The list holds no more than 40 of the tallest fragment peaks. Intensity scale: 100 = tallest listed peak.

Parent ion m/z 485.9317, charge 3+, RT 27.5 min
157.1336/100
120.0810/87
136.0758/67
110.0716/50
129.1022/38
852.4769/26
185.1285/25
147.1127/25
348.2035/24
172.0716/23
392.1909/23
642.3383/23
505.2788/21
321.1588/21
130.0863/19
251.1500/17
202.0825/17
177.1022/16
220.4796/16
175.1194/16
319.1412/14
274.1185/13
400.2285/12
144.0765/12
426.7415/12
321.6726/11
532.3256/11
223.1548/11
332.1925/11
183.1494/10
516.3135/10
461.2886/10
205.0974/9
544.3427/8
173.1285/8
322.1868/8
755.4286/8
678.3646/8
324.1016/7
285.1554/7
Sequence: ALNGFTPLHIAC[Propionamide]K [75%]
Annotated peaks:
immonium H: 110.0716
immonium F: 120.0810
y1-H2O+: 129.1022
y1-NH3+: 130.0863
internal NG-CO: 144.0765
y1+: 147.1127
a2+: 157.1336
internal NG: 172.0716
internal GF-CO: 177.1022
b2+: 185.1285
internal GF: 205.0974
internal LH-CO: 223.1548
internal LH: 251.1500
internal LNG: 285.1554
internal NGF: 319.1412
y2+: 321.1588
y5++: 321.6726
internal HIA: 322.1868
internal PLH: 348.2035
y7++: 426.7415
internal PLHI: 461.2886
y4+: 505.2788
internal PLHIA: 532.3256
y5+: 642.3383
y6+: 755.4286
y7+: 852.4769

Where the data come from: The sample was digested using trypsin. Data were collected with HCD fragmentation on Q Exactive HF.